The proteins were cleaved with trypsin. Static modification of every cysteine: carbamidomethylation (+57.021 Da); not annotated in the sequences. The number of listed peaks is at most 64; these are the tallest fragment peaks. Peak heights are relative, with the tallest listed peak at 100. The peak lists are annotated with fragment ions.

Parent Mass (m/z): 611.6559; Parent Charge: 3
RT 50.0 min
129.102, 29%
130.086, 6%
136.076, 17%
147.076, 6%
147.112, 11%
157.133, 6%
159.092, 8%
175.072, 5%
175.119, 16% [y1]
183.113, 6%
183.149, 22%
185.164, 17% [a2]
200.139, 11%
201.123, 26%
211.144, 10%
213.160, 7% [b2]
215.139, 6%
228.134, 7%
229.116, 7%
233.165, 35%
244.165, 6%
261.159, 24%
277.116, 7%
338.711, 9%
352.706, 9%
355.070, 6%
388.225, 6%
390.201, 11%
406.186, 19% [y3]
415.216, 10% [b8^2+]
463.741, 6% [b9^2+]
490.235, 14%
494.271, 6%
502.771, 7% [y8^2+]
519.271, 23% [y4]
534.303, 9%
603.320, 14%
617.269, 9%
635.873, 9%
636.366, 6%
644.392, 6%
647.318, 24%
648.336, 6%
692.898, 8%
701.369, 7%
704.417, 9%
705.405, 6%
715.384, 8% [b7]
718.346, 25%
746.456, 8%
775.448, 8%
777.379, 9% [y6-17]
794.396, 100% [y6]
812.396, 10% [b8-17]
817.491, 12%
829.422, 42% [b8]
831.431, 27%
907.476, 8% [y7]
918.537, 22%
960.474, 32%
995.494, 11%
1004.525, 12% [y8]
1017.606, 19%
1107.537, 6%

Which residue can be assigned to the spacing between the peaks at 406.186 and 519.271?
Peak-to-peak difference 113.085; matches leucine or isoleucine (L/I), residue mass 113.084.

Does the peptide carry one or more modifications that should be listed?
No, none to report.

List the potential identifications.
  VLKDAGMNPIFQLACR (0.99)

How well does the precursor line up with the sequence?
By calculation the m/z is 611.6552, which means an error of +1.2 ppm.

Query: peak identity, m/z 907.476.
m/z 907.476 is labelled y7, which refers to the last 7 residues (IFQLACR), charge 1+.

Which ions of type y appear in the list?
y1, y3, y4, y6, y7 and y8.